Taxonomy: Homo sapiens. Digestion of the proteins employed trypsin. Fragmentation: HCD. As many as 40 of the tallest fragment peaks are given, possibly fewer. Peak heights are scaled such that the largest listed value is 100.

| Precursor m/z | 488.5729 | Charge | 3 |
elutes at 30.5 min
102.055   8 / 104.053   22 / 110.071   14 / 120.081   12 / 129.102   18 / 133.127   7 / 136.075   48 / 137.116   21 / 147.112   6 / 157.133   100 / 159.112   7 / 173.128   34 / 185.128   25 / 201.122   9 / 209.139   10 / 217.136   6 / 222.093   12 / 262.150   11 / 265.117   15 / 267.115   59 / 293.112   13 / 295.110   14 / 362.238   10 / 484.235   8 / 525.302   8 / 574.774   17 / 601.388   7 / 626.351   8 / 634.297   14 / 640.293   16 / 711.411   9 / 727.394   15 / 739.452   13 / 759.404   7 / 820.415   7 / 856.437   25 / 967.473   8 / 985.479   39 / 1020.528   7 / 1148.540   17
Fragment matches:
y1 +K 147.112
y3 +SK 362.238
y4 +Y 525.302
y5 +T 626.351
y6 +T 727.394
y7 +E 856.437
y8 +E 985.479
y9 +Y 1148.540
y9^2 574.774
y10^2 +M 640.293
b2 +AI 185.128
y1-H2O 129.102
y8-H2O 967.473
y8-H2O^2 484.235
a2 157.133
internal-TY 265.117
internal-MY-CO 267.115
internal-YE 293.112
internal-MY 295.110
immonium E 102.055
immonium M 104.053
immonium Y 136.075
Peptide call: AIMYEETTYSKK [0.99]
Mods: none; Monoisotopic mass: 1462.7014 Da; Bonds covered: 9 of 11; Neutral mass: 1462.697 Da; Residues the ladder does not order: A1-I2, S10-K11